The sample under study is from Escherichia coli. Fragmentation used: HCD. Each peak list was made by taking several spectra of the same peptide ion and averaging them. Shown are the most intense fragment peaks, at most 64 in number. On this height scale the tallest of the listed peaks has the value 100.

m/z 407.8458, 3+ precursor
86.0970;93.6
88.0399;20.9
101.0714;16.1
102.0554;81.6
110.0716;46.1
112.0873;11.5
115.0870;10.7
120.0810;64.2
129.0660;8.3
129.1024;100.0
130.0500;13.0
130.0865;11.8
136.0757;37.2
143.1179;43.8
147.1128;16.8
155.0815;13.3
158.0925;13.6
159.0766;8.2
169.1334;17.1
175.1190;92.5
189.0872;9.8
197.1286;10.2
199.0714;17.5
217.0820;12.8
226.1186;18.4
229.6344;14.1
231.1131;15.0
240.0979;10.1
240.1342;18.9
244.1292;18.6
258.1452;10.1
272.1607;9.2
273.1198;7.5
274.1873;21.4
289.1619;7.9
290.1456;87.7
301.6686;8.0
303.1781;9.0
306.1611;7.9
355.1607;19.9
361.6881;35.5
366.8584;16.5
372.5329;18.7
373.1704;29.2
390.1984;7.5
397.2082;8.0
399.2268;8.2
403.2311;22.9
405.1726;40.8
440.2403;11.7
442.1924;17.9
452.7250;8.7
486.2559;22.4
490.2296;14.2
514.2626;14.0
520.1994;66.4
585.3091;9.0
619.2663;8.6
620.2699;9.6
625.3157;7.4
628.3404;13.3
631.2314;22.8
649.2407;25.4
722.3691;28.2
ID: DKEISEDDDR
Estimated confidence: very strong
Modified residues: none | Intensity explained: 44% | Bond coverage: 8 of 9 | Protein: Ribosome-recycling factor (frr, P0A805) | Location: 145-154 | Taxon: Escherichia coli | Order not shown by the fragments: D1-K2
Explained peaks:
- 86.0970: imm L/I
- 175.1190: y1
- 290.1456: y2
- 102.0554: imm E
- 520.1994: y4
- 405.1726: y3
- 373.1704: b3
- 649.2407: y5
- 631.2314: y5-H2O
- 486.2559: b4
- 88.0399: a1
- 355.1607: b3-H2O
- 244.1292: b2
- 226.1186: b2-H2O
- 158.0925: y1-NH3
- 112.0873: imm R-NH3
- 273.1198: y2-NH3